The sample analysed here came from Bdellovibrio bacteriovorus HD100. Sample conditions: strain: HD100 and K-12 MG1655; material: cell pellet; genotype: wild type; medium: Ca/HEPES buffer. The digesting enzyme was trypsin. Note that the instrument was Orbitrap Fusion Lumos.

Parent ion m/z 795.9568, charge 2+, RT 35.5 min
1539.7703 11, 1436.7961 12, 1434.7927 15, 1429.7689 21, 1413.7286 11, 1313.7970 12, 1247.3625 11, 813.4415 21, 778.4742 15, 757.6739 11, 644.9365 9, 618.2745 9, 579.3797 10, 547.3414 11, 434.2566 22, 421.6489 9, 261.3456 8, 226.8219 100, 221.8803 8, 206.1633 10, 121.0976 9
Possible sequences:
* (tmtpro)-ELHEAQQK(tmtpro) | confident
Calculated mass: 1589.9023 Da
Share of listed intensity explained: 23%
Cleavages seen: 4 of 7
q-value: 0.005
Residues whose order the peaks leave open: H3-E4, A5-Q6, Q7-K8
Assignments: 434.2566 is b1 | 813.4415 is b4 | 778.4742 is y4 | 547.3414 is b2 | 579.3797 is y2